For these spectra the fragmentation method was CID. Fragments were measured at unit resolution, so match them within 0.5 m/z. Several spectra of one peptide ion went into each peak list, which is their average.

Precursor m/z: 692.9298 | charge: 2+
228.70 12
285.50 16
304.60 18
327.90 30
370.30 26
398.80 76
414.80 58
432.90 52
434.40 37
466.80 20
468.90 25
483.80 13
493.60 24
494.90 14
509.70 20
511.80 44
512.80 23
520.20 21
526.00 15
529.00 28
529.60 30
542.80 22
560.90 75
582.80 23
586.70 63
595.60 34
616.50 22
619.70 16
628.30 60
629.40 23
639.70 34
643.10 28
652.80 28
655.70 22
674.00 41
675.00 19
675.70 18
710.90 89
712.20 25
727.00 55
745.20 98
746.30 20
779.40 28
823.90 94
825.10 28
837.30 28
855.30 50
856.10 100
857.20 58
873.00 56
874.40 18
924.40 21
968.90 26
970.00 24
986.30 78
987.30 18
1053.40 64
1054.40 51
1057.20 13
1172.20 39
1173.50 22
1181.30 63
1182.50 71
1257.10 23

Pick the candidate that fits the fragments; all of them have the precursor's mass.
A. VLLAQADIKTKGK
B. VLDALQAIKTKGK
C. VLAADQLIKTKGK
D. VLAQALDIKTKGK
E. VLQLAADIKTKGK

Choice B (VLDALQAIKTKGK). Matched b and y ions per candidate: 10 for A, 17 for B, 9 for C, 9 for D and 9 for E.

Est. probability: 0.99
Interpreted peaks: 432.90 y4, 560.90 y5, 674.00 y6, 745.20 y7, 986.30 y9, 493.60 y9++, 1057.20 y10, 529.00 y10++, 1172.20 y11, 586.70 y11++, 643.10 y12++, 327.90 b3, 398.80 b4, 1053.40 b10, 1181.30 b11, 619.70 b12++, 675.00 y6 isotope, 746.30 y7 isotope, 987.30 y9 isotope, 1054.40 b10 isotope